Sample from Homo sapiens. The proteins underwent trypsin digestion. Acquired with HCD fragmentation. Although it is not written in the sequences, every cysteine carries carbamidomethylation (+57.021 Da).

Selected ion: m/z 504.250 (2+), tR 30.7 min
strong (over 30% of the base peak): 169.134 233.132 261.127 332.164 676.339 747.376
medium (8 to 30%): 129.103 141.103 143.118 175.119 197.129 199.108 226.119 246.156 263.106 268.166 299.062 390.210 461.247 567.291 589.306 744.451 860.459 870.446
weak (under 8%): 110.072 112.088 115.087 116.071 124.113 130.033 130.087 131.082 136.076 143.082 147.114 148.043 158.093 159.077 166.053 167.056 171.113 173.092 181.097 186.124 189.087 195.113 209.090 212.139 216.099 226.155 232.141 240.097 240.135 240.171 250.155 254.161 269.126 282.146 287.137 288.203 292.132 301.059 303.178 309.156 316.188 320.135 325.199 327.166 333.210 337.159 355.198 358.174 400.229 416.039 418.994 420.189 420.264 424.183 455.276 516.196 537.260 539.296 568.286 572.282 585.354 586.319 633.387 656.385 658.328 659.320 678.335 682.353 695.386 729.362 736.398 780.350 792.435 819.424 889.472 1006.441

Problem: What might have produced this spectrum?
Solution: M(ox)LASQASAGR, probability 0.99

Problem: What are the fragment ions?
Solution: y8 = 747.38, a2 = 233.13, y7 = 676.34, b2 = 261.13, b3 = 332.16, y5 = 461.25, y4 = 390.21, y6 = 589.31, b3-CH4SO = 268.17, y1 = 175.12, b2-CH4SO = 197.13, y9 = 860.46, y3 = 303.18, y8-H2O = 729.36, y6-NH3 = 572.28, y2 = 232.14, internal SQ = 216.10, y1-NH3 = 158.09, internal AS = 159.08, y7-H2O = 658.33, imm(R-NH3) = 112.09, internal ASQ = 287.14, internal AS-CO = 131.08, internal ASQA = 358.17, internal ASQ-H2O = 269.13, b4-CH4SO = 355.20

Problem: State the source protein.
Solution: Integrator complex subunit 1 (INTS1, Q8N201), residues 1483 to 1492.

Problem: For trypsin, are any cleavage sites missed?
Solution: Zero missed sites.

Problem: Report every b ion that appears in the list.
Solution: b2 and b3.

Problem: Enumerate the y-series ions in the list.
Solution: y1, y2, y3, y4, y5, y6, y7, y8 and y9.